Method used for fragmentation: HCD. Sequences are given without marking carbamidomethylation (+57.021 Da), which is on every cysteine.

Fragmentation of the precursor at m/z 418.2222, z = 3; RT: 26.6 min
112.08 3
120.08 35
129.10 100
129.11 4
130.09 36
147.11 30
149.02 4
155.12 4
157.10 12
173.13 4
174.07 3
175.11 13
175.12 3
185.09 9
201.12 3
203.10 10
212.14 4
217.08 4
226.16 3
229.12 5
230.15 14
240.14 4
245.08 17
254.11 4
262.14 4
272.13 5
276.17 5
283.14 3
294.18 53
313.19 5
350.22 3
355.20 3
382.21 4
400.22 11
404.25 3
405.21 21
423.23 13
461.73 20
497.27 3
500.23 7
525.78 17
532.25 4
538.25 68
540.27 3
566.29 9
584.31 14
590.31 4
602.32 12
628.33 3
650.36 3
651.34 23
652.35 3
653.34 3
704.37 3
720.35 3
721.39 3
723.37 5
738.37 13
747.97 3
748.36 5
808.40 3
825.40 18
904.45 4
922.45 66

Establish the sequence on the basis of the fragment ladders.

The precursor's neutral mass is 1251.645 Da, given m/z 418.2222 and charge 3+.

y-ion ladder, read starting at the C-terminus, from H2O plus a proton (19.018):
y1 147.11: +128.09 = K
y2 294.18: +147.07 = F
y3 423.23: +129.05 = a mass that would fit E
y4 538.25: +115.02 = D
y5 651.34: +113.09 = L/I
y6 738.37: +87.03 = S
y7 825.40: +87.03 = S
y8 922.45: +97.05 = P
The last y ion falls 330.20 short of MH+, which corresponds to a gap (residues unknown)

b ladder from the N-terminus, baseline proton = 1.007:
b2 203.10: +202.09 = perhaps A + M, or T + T (order unknown)
b? 602.32: +399.22 = a gap (residues unknown)

b 203.10 plus y 922.45 differs from the neutral mass plus two protons by 128.11 = K

Together the steps give <gap 202.09>KPSSLD<gap 129.05>FK, with each open stretch written as its mass. I and L are not distinguished.

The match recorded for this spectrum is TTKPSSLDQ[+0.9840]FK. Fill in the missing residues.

TT weighs 202.095, for the gap of 202.09.
Q[+0.9840] weighs 129.043, for the gap of 129.05.
The peptide's calculated mass is 1251.635 Da.

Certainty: 99%
Marked peaks: imm(F) = 120.08, y1-H2O = 129.10, y1-NH3 = 130.09, y1 = 147.11, b3-H2O^2 = 157.10, internal SL-CO = 173.13, a2 = 175.11, b2-H2O = 185.09, internal SL = 201.12, b2 = 203.10, internal TK-H2O = 212.14, internal DQ[+0.9840]-CO = 217.08, internal KP = 226.16, internal LD = 229.12, internal TK = 230.15, internal DQ[+0.9840] = 245.08, internal PSS-H2O = 254.11, internal PSS = 272.13, y2-H2O = 276.17, y2 = 294.18, b3-H2O = 313.19, internal KPSS = 400.22, y3-H2O = 405.21, y3 = 423.23, y8^2 = 461.73, b5-H2O = 497.27, y9^2 = 525.78, y4 = 538.25, b6-H2O = 584.31, b6 = 602.32, y5 = 651.34, y6-H2O = 720.35, y6 = 738.37, y7 = 825.40, y8-H2O = 904.45, y8 = 922.45